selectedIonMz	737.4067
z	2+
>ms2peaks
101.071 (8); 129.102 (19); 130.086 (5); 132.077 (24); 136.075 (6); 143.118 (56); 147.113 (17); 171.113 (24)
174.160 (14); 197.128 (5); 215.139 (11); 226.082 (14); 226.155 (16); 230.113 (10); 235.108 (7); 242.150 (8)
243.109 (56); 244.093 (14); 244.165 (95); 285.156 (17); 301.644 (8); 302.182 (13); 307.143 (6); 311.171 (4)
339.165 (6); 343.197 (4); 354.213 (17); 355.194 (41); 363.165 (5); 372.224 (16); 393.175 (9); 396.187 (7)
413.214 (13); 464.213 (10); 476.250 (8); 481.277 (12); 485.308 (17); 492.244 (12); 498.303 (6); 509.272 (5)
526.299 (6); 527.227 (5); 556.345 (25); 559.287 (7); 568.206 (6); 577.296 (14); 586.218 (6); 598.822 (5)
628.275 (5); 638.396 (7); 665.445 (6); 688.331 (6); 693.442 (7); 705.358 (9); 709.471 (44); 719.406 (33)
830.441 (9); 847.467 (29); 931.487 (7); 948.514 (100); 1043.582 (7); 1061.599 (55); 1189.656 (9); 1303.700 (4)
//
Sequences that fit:
#1 GINQLTQYALQPK - 99%
Modified residues: none
Calculated monoisotopic mass: 1472.7987 Da
Precursor mass error: +0.1 ppm
Share of listed intensity explained: 76%
Backbone bonds with an ion: 11 of 12
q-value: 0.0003
Peak annotations:
101.071  imm Q
129.102  y1-H2O+
130.086  y1-NH3+
136.075  imm Y
143.118  a2+
147.113  y1+
171.113  b2+
197.128  int LT-H2O
215.139  int LT
226.155  y2-H2O+
230.113  int TQ
235.108  int YA
242.150  int QL
243.109  int NQ
244.165  y2+
285.156  b3+
343.197  int QLT
354.213  y3-H2O+
355.194  y3-NH3+
363.165  int QYA
372.224  y3+
393.175  int TQY
396.187  b4-NH3+
413.214  b4+
464.213  int TQYA
476.250  int QYAL
485.308  y4+
498.303  a5+
509.272  b5-NH3+
526.299  b5+
556.345  y5+
719.406  y6+
830.441  y7-NH3+
847.467  y7+
931.487  y8-NH3+
948.514  y8+
1043.582  y9-H2O+
1061.599  y9+
1189.656  y10+
1303.700  y11+

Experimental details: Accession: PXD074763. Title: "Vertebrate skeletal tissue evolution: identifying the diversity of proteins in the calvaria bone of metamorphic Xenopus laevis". In terms of species, the sample is from Xenopus laevis. Sample conditions: material: calvaria bone (frontoparietal); time: stage NF60 (metamorphic tadpole). Protein digestion was performed with trypsin. Spectra were acquired on Q Exactive HF-X. Fragment peaks have been charge-reduced to 1+ wherever their charge could be determined.